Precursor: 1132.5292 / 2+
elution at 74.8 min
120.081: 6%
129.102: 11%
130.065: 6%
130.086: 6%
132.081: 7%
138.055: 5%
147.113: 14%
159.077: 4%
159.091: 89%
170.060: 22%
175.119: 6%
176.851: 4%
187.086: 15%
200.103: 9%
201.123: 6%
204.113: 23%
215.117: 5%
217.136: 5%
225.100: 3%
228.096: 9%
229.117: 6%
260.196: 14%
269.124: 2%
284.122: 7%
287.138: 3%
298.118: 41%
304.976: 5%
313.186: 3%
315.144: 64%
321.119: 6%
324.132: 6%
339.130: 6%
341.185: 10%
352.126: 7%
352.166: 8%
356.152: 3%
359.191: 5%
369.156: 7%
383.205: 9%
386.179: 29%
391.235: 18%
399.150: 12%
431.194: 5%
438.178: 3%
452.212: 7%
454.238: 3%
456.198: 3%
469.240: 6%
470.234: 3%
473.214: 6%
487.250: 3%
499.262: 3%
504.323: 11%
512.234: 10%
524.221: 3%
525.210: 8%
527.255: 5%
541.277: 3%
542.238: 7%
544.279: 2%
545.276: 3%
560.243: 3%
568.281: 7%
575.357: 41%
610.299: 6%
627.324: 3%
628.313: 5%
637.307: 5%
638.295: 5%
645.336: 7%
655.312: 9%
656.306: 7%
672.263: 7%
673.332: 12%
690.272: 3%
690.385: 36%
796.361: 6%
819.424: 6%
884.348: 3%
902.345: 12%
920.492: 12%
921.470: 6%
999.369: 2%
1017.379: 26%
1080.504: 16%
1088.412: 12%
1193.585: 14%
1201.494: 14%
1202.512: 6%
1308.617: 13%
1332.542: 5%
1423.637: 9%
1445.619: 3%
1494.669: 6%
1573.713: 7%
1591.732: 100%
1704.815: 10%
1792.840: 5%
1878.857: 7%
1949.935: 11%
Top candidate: WQASSLPADDLC(+57.02)TEN(+0.98)AIMLK 99%
Mods: carbamidomethylation on C12 and deamidation on N15
Chemical formula: C97H154N24O34S2
Precursor error: -2.7 ppm
Backbone bonds with an ion: 17 of 19
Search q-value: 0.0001
Species: Mus musculus
Residues whose order the peaks leave open: W1-Q2, C12-T13
Matched peaks: y1 = 147.113, y2 = 260.196, y3 = 391.235, y4 = 504.323, y5 = 575.357, y6 = 690.385, y7 = 819.424, y9 = 1080.504, y10 = 1193.585, y11 = 1308.617, y12 = 1423.637, y13 = 1494.669, y14 = 1591.732, y14^2 = 796.361, y15 = 1704.815, y17 = 1878.857, y18 = 1949.935, b2 = 315.144, b3 = 386.179, b4 = 473.214, b5 = 560.243, b6 = 673.332, b13 = 1445.619, y1-H2O = 129.102, y1-NH3 = 130.086, y14-H2O = 1573.713, b2-NH3 = 298.118, b3-NH3 = 369.156, b5-H2O = 542.238, b6-H2O = 655.312, b6-NH3 = 656.306, a6 = 645.336, internal AS = 159.077, internal QA = 200.103, internal SL = 201.123, internal DL = 229.117, internal PAD = 284.122, internal ASSL = 359.191, internal PADD = 399.150, internal N(+0.98)AIM = 431.194, internal PADDL = 512.234, internal PADDLC(+57.02) = 672.263, Imm-W = 159.091

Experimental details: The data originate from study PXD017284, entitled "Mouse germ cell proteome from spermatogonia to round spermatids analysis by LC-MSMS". The biological material was derived from Mus musculus. Sample conditions: material: male germ cells; time: round spermatids; fraction: fraction 1. Proteins were proteolysed with trypsin. Note that the data were acquired on Q Exactive HF with HCD fragmentation.